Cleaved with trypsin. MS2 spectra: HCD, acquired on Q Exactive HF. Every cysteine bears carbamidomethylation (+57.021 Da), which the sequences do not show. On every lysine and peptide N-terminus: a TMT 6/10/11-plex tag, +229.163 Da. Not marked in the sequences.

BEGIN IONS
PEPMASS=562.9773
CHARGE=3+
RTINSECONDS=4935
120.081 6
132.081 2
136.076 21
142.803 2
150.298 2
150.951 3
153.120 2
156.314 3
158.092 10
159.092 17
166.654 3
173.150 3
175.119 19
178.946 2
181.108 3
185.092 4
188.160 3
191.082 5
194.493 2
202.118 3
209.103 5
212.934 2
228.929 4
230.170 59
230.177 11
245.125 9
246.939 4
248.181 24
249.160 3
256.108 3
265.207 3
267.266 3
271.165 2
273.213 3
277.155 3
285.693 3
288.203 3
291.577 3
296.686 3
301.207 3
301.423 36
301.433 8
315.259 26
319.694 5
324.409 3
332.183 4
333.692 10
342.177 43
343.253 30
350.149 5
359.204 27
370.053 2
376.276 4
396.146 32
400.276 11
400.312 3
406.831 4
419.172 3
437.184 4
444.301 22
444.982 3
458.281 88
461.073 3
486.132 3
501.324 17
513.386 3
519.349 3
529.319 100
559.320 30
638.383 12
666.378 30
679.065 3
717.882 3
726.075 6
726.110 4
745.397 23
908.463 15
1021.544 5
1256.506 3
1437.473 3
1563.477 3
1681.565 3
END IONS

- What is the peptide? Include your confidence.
  1. LDAHLYWSIPSR, probability 0.99

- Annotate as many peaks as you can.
  y1 175.12 | y3 359.20 | y5 559.32 | y6 745.40 | y7 908.46 | y8 1021.54 | b1 343.25 | b2 458.28 | b3 529.32 | b4 666.38 | b4++ 333.69 | y1-NH3 158.09 | y2-NH3 245.13 | y3-NH3 342.18 | a1 315.26 | a3 501.32 | a4 638.38 | internal AH-CO 181.11 | internal PS 185.09 | internal AH 209.10 | internal LY-CO 249.16 | internal LY 277.16 | internal YW 350.15 | internal YWS-H2O 419.17 | internal YWS 437.18 | imm Y 136.08 | imm W 159.09 | whole tag 230.17

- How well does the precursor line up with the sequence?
  Expected m/z 562.9770; deviation +0.5 ppm.

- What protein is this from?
  G protein-activated inward rectifier potassium channel 3 (Kcnj9, P48543), residues 345 to 356.